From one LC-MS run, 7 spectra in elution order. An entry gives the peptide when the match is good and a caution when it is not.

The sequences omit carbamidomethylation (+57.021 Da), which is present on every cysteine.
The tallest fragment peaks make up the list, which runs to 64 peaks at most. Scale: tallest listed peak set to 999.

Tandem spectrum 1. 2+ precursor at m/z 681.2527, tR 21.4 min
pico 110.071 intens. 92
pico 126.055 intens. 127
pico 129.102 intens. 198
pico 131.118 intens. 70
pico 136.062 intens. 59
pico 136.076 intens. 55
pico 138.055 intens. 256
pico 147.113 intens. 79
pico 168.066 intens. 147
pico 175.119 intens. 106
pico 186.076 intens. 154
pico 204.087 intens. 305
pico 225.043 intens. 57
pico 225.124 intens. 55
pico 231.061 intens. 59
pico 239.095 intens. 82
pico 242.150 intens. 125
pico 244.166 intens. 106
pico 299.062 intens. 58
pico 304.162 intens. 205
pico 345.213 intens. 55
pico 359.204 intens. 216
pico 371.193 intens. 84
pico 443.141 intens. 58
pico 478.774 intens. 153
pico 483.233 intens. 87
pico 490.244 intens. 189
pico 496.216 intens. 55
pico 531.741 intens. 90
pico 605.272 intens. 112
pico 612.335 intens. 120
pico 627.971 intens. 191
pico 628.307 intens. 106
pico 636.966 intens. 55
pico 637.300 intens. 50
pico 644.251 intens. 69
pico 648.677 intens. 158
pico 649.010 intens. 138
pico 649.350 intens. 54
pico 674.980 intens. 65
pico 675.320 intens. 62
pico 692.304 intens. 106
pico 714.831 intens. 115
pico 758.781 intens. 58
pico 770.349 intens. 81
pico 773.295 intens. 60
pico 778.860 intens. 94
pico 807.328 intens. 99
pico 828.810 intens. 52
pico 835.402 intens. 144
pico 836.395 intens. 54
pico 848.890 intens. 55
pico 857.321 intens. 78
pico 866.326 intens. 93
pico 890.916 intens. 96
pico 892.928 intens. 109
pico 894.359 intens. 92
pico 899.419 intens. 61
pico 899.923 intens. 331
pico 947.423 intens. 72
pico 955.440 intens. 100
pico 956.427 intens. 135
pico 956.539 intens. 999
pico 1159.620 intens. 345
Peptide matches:
1. QTDDEEETHEE [0.60]
Measured neutral mass: 1360.491 Da
Peak annotations: 644.251: y5, 773.295: y6, 443.141: b4-NH3, 110.071: immonium H
Further peaks fit a co-eluting peptide: SSDVHSSGSSDAHM[Oxidation]DASGPSDSDMPSR [z=4] - 175.119: y1, 359.204: y3, 490.244: y4, 605.272: y5, 692.304: y6, 807.328: y7, 894.359: y8

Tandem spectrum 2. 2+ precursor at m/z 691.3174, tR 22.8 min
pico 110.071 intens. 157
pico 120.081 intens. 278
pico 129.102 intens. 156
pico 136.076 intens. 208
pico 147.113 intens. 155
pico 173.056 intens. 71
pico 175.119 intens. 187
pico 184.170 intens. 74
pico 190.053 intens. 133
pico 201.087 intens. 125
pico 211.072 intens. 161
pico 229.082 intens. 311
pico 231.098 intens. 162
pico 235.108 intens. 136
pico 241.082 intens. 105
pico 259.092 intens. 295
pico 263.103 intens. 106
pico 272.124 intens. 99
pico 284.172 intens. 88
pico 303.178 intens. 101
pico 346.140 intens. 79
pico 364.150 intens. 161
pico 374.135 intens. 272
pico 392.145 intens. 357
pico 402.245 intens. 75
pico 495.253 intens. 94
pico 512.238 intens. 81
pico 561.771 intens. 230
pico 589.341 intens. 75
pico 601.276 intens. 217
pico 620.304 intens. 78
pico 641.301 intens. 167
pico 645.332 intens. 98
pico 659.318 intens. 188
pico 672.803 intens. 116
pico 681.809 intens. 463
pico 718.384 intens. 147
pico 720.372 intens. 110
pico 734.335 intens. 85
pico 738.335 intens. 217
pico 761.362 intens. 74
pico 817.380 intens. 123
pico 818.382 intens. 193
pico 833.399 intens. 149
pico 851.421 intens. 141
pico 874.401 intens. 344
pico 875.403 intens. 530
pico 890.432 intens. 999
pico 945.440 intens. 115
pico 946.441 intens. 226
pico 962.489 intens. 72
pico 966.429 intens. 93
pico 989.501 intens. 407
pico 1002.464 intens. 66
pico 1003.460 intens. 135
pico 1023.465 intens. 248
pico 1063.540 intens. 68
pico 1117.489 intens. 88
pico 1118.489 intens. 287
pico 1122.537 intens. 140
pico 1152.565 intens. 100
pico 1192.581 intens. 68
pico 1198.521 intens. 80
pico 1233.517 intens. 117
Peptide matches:
1. EEVGDLHGEMHK with an M+1 precursor [0.90]
Chemical formula: C57H89N17O21S; Measured neutral mass: 1380.620 Da (M+1 peak)
Peak annotations: 147.113: y1, 284.172: y2, 601.276: y5, 738.335: y6, 851.421: y7, 1023.465: y9, 512.238: y9++, 1122.537: y10, 561.771: y10++, 259.092: b2, 129.102: y1-H2O, 241.082: b2-H2O, 231.098: a2, 681.809: precursor-H2O++, 272.124: int VGD, 110.071: immonium H

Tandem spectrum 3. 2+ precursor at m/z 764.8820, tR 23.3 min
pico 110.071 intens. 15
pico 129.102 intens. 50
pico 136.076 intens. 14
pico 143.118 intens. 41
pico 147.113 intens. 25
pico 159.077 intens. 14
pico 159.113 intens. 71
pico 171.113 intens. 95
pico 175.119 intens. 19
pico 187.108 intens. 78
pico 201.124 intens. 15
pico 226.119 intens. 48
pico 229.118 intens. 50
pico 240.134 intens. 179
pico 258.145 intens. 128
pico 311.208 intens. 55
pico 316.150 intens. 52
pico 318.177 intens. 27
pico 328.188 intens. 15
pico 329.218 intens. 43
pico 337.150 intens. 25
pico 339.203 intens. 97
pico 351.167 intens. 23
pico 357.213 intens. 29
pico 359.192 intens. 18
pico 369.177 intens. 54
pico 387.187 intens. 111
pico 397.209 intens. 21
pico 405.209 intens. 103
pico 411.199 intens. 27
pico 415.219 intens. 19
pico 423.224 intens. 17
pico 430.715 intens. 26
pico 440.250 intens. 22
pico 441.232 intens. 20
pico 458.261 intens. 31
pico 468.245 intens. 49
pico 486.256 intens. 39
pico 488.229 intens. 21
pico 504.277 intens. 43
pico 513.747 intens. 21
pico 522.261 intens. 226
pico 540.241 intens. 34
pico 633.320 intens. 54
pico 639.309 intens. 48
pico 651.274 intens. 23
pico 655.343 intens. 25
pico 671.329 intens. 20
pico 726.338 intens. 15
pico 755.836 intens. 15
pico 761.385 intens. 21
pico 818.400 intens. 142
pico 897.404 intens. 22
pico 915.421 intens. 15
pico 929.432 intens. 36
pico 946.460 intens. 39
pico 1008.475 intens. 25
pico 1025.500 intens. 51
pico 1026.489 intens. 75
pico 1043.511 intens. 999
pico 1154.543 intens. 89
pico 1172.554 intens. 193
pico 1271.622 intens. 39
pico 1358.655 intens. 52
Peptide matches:
1. VASVEPQGQEVSGNK [0.99]
Chemical formula: C63H105N19O25; Measured neutral mass: 1527.749 Da
Peak annotations: 147.113: y1, 318.177: y3, 405.209: y4, 504.277: y5, 633.320: y6, 761.385: y7, 818.400: y8, 946.460: y9, 1043.511: y10, 522.261: y10++, 1172.554: y11, 1271.622: y12, 1358.655: y13, 171.113: b2, 258.145: b3, 357.213: b4, 486.256: b5, 129.102: y1-H2O, 929.432: y9-NH3, 1026.489: y10-NH3, 513.747: y10-NH3++, 1154.543: y11-H2O, 240.134: b3-H2O, 339.203: b4-H2O, 468.245: b5-H2O, 143.118: a2, 329.218: a4, 458.261: a5, 159.077: int AS, 159.113: int SV-CO, 187.108: int SV, 201.124: int VE-CO, 226.119: int PQ, 229.118: int VE, 316.150: int SVE, 387.187: int ASVE, 411.199: int PQGQ, 540.241: int PQGQE, 639.309: int PQGQEV

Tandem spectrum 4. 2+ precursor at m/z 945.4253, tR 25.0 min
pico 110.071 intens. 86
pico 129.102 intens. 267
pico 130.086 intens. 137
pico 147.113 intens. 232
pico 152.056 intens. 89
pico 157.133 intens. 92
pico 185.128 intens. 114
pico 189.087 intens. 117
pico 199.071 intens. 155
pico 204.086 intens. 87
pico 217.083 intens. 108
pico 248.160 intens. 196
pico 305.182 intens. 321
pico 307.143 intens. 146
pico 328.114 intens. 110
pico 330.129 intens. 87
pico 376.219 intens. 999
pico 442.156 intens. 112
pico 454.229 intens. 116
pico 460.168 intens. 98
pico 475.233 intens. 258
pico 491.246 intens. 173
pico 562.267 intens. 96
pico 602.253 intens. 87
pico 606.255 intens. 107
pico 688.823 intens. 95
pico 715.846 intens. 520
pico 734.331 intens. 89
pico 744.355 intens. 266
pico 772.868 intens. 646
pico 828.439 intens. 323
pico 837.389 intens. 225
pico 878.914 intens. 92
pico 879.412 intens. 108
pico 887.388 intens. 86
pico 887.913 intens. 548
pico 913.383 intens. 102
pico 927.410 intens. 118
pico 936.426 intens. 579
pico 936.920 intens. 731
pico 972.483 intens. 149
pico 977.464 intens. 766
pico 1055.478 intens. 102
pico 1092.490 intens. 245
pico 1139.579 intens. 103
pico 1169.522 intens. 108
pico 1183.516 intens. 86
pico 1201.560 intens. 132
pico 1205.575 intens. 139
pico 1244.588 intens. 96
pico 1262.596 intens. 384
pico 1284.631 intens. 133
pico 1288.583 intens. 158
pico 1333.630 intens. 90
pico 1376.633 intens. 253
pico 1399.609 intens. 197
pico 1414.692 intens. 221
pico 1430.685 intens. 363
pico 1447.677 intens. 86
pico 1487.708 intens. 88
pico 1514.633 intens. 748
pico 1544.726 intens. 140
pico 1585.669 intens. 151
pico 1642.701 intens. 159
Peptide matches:
1. DTEGGPAGLDSRNEDAGTK [0.99]
Chemical formula: C74H120N24O34; Measured neutral mass: 1888.836 Da
Peak annotations: 147.113: y1, 248.160: y2, 305.182: y3, 376.219: y4, 491.246: y5, 734.331: y7, 977.464: y9, 1092.490: y10, 1205.575: y11, 1262.596: y12, 1333.630: y13, 1430.685: y14, 715.846: y14++, 1487.708: y15, 744.355: y15++, 1544.726: y16, 772.868: y16++, 837.389: y17++, 887.913: y18++, 217.083: b2, 460.168: b5, 913.383: b10, 1399.609: b14, 1514.633: b15, 1585.669: b16, 1642.701: b17, 129.102: y1-H2O, 130.086: y1-NH3, 1244.588: y12-H2O, 878.914: y18-H2O++, 199.071: b2-H2O, 328.114: b3-H2O, 442.156: b5-H2O, 189.087: a2, 936.426: precursor-H2O++, 936.920: precursor-NH3++, 454.229: int PAGLD, 879.412: y18-H2O++ isotope

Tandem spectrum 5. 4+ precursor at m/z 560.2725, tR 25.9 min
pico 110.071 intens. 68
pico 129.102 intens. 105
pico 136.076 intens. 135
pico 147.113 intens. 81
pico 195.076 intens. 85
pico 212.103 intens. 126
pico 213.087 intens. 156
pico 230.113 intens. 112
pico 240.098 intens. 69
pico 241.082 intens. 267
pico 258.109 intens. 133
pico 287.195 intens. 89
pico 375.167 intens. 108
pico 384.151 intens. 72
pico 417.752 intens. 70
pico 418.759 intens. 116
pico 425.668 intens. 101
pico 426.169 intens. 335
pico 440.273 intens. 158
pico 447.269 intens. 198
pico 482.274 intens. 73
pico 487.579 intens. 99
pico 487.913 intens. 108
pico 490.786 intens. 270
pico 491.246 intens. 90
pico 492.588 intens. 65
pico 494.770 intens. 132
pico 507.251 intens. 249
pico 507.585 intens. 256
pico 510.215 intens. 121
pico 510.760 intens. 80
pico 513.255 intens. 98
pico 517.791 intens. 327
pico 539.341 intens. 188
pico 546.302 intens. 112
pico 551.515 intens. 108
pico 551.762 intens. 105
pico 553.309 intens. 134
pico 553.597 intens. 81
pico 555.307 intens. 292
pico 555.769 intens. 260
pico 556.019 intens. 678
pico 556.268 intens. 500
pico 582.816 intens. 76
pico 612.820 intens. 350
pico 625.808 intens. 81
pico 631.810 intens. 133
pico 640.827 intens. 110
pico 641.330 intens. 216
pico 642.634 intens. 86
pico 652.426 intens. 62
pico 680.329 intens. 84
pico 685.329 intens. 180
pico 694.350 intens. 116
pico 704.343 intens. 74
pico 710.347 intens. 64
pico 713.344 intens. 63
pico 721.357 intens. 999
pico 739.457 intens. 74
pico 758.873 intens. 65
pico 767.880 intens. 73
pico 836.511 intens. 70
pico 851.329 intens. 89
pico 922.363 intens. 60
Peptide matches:
1. QAISIRDHMNTSAQGHSQEK [0.90]
Chemical formula: C90H148N32O33S; Measured neutral mass: 2237.061 Da
Peak annotations: 147.113: y1, 491.246: y4, 685.329: y6, 642.634: y17+++, 680.329: y18+++, 713.344: b13++, 129.102: y1-H2O, 625.808: b11-NH3++, 704.343: b13-H2O++, 555.769: precursor-H2O++++, 556.019: precursor-NH3++++, 110.071: immonium H, 556.268: precursor-NH3++++ isotope

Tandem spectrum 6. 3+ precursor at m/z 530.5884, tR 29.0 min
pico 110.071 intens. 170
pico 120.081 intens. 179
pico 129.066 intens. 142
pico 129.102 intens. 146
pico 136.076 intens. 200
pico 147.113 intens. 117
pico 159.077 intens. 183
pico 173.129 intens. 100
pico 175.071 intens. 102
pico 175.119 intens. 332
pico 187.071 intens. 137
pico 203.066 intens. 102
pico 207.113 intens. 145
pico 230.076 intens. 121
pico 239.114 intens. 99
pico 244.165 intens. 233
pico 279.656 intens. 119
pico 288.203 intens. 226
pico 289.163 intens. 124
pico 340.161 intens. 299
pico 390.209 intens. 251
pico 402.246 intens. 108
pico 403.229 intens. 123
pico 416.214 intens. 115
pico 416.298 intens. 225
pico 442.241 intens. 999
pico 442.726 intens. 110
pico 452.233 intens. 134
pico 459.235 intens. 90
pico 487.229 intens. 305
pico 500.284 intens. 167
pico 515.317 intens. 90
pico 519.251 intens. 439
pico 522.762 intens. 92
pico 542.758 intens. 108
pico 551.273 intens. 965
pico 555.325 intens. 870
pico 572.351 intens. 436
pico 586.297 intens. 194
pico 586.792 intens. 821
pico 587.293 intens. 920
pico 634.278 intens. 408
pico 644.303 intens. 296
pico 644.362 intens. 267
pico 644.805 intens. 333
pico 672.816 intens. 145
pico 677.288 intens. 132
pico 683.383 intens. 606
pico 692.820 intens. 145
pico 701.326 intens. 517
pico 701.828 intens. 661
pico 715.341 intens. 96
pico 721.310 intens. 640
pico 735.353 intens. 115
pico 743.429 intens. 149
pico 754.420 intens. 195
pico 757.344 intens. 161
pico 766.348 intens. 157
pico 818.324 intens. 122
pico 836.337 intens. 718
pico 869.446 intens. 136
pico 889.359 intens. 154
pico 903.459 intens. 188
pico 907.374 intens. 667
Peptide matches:
1. RLGDLQADSDESQR [0.99]
Chemical formula: C62H104N22O27; Measured neutral mass: 1588.743 Da
Peak annotations: 175.119: y1, 390.209: y3, 519.251: y4, 634.278: y5, 721.310: y6, 836.337: y7, 907.374: y8, 442.241: b4, 555.325: b5, 683.383: b6, 754.420: b7, 869.446: b8, 818.324: y7-H2O, 889.359: y8-H2O
Further peaks fit a co-eluting peptide: GTCVEGTIPK [z=2] - 147.113: y1, 159.077: b2, 244.165: y2, 515.317: y5, 644.362: y6, 743.429: y7, 903.459: y8

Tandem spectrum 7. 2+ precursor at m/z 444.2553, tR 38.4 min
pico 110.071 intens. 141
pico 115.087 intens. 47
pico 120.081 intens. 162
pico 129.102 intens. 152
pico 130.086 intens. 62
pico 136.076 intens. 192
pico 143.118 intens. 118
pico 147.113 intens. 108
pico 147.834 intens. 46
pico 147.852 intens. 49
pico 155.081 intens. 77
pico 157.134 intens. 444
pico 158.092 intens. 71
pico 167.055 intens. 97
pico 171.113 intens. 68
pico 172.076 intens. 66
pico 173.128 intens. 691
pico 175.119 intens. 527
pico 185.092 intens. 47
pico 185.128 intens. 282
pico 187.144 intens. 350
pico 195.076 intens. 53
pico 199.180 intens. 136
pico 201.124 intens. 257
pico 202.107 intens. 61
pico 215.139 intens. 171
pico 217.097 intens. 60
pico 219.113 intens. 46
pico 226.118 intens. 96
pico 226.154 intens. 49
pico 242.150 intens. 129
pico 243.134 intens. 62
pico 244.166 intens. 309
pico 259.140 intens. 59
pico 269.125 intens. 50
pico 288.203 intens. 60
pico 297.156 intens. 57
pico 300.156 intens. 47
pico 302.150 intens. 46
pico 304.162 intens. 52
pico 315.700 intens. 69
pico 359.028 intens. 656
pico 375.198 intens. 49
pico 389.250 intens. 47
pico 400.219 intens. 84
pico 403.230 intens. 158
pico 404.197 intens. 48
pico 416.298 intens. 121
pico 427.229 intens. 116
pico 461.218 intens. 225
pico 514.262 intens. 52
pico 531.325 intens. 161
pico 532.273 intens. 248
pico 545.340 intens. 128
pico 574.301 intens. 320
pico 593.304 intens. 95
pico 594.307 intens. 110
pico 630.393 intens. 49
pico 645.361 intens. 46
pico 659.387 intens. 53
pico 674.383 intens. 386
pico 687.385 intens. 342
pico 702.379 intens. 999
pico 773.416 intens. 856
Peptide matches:
1. SIILGCPK [0.99]
Chemical formula: C39H70N10O11S; Measured neutral mass: 886.496 Da
Peak annotations: 147.113: y1, 244.166: y2, 404.197: y3, 461.218: y4, 574.301: y5, 687.385: y6, 201.124: b2, 129.102: y1-H2O, 130.086: y1-NH3, 226.154: y2-H2O, 173.128: a2

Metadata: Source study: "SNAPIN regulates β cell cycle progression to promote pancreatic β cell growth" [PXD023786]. Source organism: Mus musculus. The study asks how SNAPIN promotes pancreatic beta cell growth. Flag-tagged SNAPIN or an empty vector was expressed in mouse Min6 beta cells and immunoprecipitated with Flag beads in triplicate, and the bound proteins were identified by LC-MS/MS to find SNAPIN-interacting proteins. Recorded for this sample: strain: Min6; material: pancreatic beta cell line cells; treatment: anti-Flag pull-down; extract: Flag immunoprecipitation eluate. The peptides come from proteins digested with trypsin. Acquisition details: instrument Orbitrap Fusion Lumos, fragmentation HCD.